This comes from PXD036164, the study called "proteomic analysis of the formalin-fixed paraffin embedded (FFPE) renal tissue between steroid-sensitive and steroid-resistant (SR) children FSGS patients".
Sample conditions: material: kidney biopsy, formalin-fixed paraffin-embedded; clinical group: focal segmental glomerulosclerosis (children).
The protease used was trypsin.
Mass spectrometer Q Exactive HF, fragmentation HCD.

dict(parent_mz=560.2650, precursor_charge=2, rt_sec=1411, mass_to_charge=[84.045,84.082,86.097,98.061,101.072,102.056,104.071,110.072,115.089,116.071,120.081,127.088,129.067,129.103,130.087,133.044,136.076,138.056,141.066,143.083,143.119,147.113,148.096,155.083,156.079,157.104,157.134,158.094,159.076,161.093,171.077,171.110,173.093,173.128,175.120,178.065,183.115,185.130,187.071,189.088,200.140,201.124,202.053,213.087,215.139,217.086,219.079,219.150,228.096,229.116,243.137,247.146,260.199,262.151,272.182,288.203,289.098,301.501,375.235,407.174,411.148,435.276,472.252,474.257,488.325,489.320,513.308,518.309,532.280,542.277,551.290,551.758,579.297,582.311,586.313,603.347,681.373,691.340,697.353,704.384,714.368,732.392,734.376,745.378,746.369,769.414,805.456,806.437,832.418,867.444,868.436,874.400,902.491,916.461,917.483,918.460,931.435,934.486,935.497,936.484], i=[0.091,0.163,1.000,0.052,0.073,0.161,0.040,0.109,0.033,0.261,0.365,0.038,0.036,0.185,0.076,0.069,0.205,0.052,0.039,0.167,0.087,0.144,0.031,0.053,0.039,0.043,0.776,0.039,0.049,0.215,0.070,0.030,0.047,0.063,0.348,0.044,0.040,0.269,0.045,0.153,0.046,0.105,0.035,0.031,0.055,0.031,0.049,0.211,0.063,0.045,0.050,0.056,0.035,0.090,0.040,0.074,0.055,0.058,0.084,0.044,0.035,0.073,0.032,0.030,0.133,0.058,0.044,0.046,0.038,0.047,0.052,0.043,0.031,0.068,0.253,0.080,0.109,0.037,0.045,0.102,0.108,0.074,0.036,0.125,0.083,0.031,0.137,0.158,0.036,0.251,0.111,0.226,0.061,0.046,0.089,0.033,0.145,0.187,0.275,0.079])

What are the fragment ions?
84.05 = immonium E-H2O; 86.10 = immonium L/I; 102.06 = immonium E; 120.08 = immonium F; 136.08 = immonium Y; 158.09 = y(1)-NH3+; 161.09 = a(2)+; 171.08 = b(2)-H2O+; 175.12 = y(1)+; 189.09 = b(2)+; 228.10 = b(3)-H2O+; 288.20 = y(2)+; 435.28 = y(3)+; 518.31 = y(4)-CH4SO+; 551.76 = prec-NH3++; 582.31 = y(4)+; 681.37 = y(5)-CH4SO+; 745.38 = y(5)+; 867.44 = y(7)-CH4SO+; 931.44 = y(7)+

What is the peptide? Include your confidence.
STGEYM[+15.9949]FIR (confidence 99%)
Looks chimeric with: AIETTDIISR (2+), giving 185.13 = b(2)+; 262.15 = y(2)+; 375.24 = y(3)+; 488.33 = y(4)+; 603.35 = y(5)+; 934.49 = y(8)+